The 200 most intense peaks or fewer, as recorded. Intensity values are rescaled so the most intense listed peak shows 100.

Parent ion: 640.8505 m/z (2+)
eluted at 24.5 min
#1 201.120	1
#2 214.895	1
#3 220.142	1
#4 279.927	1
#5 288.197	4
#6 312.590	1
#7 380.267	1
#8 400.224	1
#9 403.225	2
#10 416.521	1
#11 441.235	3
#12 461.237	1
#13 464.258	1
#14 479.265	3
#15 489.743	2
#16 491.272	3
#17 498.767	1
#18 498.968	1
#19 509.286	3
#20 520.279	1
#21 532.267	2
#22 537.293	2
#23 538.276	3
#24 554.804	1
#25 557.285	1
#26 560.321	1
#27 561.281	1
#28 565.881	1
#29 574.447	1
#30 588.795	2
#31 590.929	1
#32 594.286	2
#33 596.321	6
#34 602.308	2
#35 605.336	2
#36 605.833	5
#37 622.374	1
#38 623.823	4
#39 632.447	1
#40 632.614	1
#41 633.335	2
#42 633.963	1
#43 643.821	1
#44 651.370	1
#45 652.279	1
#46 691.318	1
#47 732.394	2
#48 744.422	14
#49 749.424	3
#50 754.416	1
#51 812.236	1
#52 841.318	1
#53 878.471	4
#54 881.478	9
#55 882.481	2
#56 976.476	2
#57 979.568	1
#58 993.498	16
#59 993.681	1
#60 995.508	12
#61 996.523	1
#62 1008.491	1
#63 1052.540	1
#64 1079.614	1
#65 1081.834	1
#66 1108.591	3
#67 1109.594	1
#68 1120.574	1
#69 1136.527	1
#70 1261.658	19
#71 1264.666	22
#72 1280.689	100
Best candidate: ATLNHLVEDLR
Confidence in the match: 99%
Calculated mass: 1279.6884 Da
Error: -1.6 ppm
Backbone bonds with an ion: 8 of 10
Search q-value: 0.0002
Neutral mass: 1279.686 Da
Stretches of unproven order: L6-V7, L10-R11
Interpreted peaks: 288.197 = y2; 403.225 = y3; 441.235 = y7^2+; 464.258 = int(NHLV); 489.743 = y8-17^2+; 532.267 = y4; 554.804 = y9^2+; 596.321 = y10-18^2+; 605.336 = y10^2+; 633.335 = b6-17; 732.394 = b7-17; 744.422 = y6; 749.424 = b7; 878.471 = b8; 881.478 = y7; 882.481 = y7 isotope; 976.476 = b9-17; 993.498 = b9; 995.508 = y8; 1108.591 = y9; 1109.594 = y9 isotope; 1280.689 = parent

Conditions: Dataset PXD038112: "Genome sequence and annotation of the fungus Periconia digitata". The sample derives from Periconia digitata. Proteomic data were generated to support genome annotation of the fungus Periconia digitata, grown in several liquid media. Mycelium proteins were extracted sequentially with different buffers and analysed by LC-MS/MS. Recorded for this sample: strain: Y3 (CNCM I-4278); material: mycelium. Protein digestion was performed with trypsin. MS instrument: timsTOF Pro.